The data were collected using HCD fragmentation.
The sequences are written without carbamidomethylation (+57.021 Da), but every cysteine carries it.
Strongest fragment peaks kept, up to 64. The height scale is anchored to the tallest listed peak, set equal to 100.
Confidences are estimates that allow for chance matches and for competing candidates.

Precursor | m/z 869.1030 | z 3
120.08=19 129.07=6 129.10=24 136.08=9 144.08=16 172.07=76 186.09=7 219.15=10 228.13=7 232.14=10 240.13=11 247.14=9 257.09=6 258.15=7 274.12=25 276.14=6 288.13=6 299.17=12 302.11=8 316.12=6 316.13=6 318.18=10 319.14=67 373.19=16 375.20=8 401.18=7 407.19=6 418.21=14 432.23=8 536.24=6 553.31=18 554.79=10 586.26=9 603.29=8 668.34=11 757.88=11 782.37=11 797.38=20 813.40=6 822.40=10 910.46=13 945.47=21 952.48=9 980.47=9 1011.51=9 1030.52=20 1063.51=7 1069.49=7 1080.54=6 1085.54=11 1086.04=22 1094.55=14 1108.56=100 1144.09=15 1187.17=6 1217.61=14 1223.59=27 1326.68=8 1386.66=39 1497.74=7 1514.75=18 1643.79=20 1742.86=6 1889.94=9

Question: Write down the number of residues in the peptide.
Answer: A total of 21 residues.

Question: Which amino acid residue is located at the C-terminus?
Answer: It is lysine (K).

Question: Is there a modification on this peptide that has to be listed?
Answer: Yes. Modification(s): carbamylation on the N-terminus.

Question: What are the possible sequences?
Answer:
* (+43.01)-QFVQGIFVEKYDPTIEDSYRK | 99%

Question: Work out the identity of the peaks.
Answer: 553.31 [y4], 668.34 [y5], 797.38 [y6], 910.46 [y7], 1011.51 [y8], 1108.56 [y9], 554.79 [y9++], 1223.59 [y10], 1386.66 [y11], 1514.75 [y12], 757.88 [y12++], 1643.79 [y13], 822.40 [y13++], 1742.86 [y14], 1889.94 [y15], 945.47 [y15++], 1030.52 [y17++], 1094.55 [y18++], 1144.09 [y19++], 1217.61 [y20++], 172.07 [b1], 319.14 [b2], 418.21 [b3], 603.29 [b5], 1497.74 [b12], 129.10 [y1-H2O], 813.40 [y13-H2O++], 1085.54 [y18-H2O++], 1086.04 [y18-NH3++], 302.11 [b2-NH3], 401.18 [b3-NH3], 586.26 [b5-NH3], 144.08 [a1], 186.09 [int. QG], 219.15 [int. FV-CO], 228.13 [int. VQ], 240.13 [int. EK-H2O], 247.14 [int. FV], 258.15 [int. EK], 299.17 [int. QGI], 318.18 [int. GIF], 375.20 [int. FVQ], 407.19 [int. KYD], 432.23 [int. FVQG], 536.24 [int. EKYD], 120.08 [F immonium], 136.08 [Y immonium]

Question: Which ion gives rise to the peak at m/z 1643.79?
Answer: The ion at m/z 1643.79 is y13, corresponding to the last 13 residues (EKYDPTIEDSYRK), charge 1+.

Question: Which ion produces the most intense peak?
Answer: Assignment for m/z 1108.56: y9, i.e. the last 9 residues (PTIEDSYRK), charge 1+.

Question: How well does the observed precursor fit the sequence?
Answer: The computed m/z is 869.1026; the error is therefore +0.4 ppm.

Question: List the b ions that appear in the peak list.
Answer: b1, b2, b3, b5 and b12.